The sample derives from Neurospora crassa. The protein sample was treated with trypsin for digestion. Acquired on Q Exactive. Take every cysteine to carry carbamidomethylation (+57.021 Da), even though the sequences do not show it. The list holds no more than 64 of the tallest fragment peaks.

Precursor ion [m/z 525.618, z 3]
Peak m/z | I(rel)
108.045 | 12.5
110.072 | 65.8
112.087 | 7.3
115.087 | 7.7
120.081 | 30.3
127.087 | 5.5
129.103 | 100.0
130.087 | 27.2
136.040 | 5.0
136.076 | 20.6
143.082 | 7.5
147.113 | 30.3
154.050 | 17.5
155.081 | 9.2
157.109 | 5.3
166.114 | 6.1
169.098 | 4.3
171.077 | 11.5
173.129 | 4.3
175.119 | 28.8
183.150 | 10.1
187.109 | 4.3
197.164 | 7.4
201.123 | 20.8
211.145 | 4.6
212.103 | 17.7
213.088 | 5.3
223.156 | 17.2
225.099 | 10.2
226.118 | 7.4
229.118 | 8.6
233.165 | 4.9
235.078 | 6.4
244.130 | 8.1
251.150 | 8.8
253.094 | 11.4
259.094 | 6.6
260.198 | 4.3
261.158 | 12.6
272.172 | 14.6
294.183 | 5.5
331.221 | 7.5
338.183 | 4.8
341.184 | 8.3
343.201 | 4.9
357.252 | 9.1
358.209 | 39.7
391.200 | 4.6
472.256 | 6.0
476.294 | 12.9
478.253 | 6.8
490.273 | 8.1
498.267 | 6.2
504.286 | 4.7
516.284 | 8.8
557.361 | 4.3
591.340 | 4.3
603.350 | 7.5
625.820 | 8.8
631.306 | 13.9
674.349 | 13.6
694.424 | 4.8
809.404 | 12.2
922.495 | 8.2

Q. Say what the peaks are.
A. 147.113 -> y1 +K, 261.158 -> y2 +N, 358.209 -> y3 +P, 516.284 -> y5 +GT, 631.306 -> y6 +D, 343.201 -> b3 +VDK, 490.273 -> b4 +F, 603.350 -> b5 +L, 129.103 -> y1-H2O, 130.087 -> y1-NH3, 244.130 -> y2-NH3, 341.184 -> y3-NH3, 498.267 -> y5-H2O, 472.256 -> b4-H2O, 187.109 -> a2, 391.200 -> internal-DKF, 504.286 -> internal-DKFL, 120.081 -> imm F

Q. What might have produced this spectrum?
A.
* VDKFLIDLDGTPNK [99%]

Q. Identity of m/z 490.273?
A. The peak at m/z 490.273 belongs to b4, i.e. the first 4 residues (VDKF), charge 1+.